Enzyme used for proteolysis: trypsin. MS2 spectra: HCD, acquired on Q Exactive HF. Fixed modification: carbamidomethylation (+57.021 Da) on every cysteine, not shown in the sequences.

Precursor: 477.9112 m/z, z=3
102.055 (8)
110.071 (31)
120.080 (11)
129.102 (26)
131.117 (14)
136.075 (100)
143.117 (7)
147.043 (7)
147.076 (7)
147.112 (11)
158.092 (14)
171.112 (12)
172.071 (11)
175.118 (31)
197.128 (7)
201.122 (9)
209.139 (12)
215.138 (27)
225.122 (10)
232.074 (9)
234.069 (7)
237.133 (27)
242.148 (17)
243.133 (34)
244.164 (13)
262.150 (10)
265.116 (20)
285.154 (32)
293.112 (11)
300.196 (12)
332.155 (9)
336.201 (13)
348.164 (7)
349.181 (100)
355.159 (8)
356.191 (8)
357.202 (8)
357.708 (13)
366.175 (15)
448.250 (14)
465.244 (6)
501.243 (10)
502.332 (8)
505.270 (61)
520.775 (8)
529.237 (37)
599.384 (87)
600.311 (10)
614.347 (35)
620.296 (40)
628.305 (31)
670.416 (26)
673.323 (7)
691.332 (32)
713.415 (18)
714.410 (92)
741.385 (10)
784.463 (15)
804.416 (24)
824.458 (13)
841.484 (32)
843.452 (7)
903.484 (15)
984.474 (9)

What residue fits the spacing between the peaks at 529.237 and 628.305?
With a residue mass of 99.068, valine (V) matches the gap of 99.068.

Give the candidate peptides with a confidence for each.
#1 YEVHVLADGVSSR 99%

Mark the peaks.
102.055 E immonium, 110.071 H immonium, 136.075 Y immonium, 158.092 y1-NH3, 175.118 y1, 209.139 int(VH-CO), 237.133 int(VH), 262.150 y2, 265.116 a2, 293.112 b2, 332.155 y3-NH3, 336.201 int(VHV), 348.164 int(EVH-H2O), 349.181 y3, 366.175 int(EVH), 448.250 y4, 465.244 int(EVHV), 501.243 a4, 505.270 y5, 520.775 y10^2, 529.237 b4, 600.311 a5, 620.296 y6, 628.305 b5, 673.323 y7-H2O, 691.332 y7, 741.385 b6, 804.416 y8, 903.484 y9, 984.474 b9

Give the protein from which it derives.
Isochorismatase domain-containing protein 1-like (LOC116298467, A0A6P8I4K3, Actinia tenebrosa), residues 127 to 139.

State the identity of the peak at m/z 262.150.
The annotation at m/z 262.150 is y2, which stands for the last 2 residues (SR), charge 1+.

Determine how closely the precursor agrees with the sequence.
Theoretical m/z 477.9124; mass error -2.5 ppm.